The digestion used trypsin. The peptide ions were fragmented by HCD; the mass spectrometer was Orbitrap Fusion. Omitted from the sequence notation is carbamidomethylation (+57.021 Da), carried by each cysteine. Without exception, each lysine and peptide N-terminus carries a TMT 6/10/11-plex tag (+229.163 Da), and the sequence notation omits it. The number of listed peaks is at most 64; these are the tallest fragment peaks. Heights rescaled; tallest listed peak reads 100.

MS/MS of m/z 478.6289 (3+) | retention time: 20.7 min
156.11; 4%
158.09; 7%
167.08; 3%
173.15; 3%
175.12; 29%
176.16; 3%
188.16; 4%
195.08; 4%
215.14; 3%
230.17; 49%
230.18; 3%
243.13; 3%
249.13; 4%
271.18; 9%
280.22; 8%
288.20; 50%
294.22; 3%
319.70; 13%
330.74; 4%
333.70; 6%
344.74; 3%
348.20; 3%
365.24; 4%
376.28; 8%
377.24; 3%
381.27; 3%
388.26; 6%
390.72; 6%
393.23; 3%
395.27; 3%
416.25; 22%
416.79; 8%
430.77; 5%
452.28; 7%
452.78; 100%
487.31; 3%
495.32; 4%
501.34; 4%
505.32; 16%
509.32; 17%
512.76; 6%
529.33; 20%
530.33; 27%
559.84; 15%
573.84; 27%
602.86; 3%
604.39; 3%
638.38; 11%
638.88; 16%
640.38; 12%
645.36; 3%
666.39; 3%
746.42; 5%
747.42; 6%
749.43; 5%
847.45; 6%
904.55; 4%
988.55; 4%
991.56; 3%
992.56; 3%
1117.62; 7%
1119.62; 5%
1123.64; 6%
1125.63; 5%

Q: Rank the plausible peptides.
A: KTTDLEIR
Reliability: 99%

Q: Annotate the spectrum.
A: y_1-NH3 158.09 | y_1 175.12 | int. LE-CO 215.14 | tag ion 230.17 | int. LE 243.13 | y_2-NH3 271.18 | y_2 288.20 | b_1^2+ 294.22 | b_2^2+ 344.74 | b_3^2+ 395.27 | b_4^2+ 452.78 | b_5^2+ 509.32 | y_4 530.33 | b_6^2+ 573.84 | y_5 645.36 | y_7 847.45 | b_4 904.55